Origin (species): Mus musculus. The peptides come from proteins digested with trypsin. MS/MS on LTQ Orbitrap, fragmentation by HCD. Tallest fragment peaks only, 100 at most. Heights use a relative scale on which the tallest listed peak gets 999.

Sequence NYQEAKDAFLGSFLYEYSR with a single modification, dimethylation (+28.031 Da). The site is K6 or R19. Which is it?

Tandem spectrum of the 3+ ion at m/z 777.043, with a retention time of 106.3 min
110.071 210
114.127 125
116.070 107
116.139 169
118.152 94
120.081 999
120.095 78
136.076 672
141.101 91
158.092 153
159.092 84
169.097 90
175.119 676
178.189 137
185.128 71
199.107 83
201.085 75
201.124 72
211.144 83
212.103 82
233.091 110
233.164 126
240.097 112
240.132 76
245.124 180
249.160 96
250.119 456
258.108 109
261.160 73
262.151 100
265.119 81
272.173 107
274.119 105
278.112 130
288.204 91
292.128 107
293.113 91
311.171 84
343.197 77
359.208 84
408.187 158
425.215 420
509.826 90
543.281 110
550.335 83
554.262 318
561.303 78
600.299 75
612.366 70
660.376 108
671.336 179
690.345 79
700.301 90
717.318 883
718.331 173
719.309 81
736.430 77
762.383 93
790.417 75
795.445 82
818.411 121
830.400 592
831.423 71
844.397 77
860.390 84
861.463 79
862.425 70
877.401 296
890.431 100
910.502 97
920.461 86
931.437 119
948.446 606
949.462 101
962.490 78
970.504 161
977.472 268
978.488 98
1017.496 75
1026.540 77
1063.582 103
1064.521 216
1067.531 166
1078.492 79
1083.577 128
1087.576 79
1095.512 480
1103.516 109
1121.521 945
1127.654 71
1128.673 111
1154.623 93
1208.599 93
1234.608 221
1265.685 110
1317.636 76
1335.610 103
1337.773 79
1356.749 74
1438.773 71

The modification is on K6: NYQEAK(me2)DAFLGSFLYEYSR. Ion(s) y1 at 175.119, b8 at 948.446 and y9 at 1121.521: match for K6, no match for R19.

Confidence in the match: fairly high, 85%
Peaks accounted for:
120.081  Imm-F
136.076  Imm-Y
158.092  y1-NH3
175.119  y1
201.085  int. EA
233.164  int. FL-CO
240.097  int. QE-H2O
245.124  y2-NH3
250.119  a2
258.108  int. QE
261.160  int. FL
262.151  y2
265.119  int. YE-CO
278.112  b2
292.128  int. YQ
293.113  int. YE
343.197  int. AK(me2)D
408.187  y3-NH3
425.215  y3
554.262  y4
700.301  y5-NH3
717.318  y5
762.383  b6
830.400  y6
860.390  b7-NH3
862.425  y14++
877.401  b7
948.446  b8
962.490  y16++
977.472  y7
1017.496  y17-H2O++
1064.521  y8
1078.492  b9-NH3
1095.512  b9
1103.516  y9-H2O
1121.521  y9
1208.599  b10
1234.608  y10
1335.610  b12-NH3